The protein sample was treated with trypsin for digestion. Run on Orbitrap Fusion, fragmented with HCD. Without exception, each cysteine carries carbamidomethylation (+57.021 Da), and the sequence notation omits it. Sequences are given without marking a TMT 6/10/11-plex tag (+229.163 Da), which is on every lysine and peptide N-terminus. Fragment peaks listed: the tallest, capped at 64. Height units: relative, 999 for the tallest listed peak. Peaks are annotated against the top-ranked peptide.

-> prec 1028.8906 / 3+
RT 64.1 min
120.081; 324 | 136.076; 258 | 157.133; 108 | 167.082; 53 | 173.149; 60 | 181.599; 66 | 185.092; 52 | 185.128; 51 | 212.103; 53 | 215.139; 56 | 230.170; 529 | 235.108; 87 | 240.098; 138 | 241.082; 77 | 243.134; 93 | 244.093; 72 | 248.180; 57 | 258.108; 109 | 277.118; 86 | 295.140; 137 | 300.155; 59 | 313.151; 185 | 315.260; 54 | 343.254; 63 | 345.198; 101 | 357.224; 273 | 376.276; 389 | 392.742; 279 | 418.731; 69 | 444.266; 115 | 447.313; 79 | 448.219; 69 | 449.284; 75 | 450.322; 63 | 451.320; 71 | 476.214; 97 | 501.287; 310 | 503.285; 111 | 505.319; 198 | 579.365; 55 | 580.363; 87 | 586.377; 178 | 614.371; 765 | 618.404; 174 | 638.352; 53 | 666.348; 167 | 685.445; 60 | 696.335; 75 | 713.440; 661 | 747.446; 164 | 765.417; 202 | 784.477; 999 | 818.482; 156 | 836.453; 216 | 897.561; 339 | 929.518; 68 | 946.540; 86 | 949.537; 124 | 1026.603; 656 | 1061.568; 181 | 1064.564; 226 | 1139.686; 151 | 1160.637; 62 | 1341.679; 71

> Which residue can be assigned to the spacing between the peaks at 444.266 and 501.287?
Gap of 57.021 observed, consistent with residue mass 57.021 for glycine (G).

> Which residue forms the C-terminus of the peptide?
Residue: lysine (K).

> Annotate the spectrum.
imm F = 120.081, imm Y = 136.076, internal AL-CO = 157.133, internal PS-H2O = 167.082, internal PS = 185.092, internal AL = 185.128, internal LE-CO = 215.139, whole tag = 230.170, internal LE = 243.134, internal DQ = 244.093, internal PSQ-H2O = 295.140, internal PSQ = 313.151, b1 = 345.198, y1 = 376.276, b2 = 444.266, internal PSQY = 476.214, b3 = 501.287, y2 = 505.319, a4 = 586.377, b4 = 614.371, y3 = 618.404, a5 = 685.445, b5 = 713.440, y4 = 747.446, b6 = 784.477, y5 = 818.482, b7 = 897.561, y6-NH3 = 929.518, y6 = 946.540, b8 = 1026.603, y7 = 1061.568, b9 = 1139.686, y8 = 1160.637

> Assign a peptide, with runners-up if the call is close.
DVGIVALEIYFPSQYVDQAELEK
Assignment confidence: very strong, 99%

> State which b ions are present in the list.
b1, b2, b3, b4, b5, b6, b7, b8 and b9.

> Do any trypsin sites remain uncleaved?
No.

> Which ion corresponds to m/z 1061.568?
m/z 1061.568 corresponds to y7, i.e. the last 7 residues (DQAELEK), charge 1+.

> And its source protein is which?
Hydroxymethylglutaryl-CoA synthase, cytoplasmic (Hmgcs1, P17425), residues 16 to 38.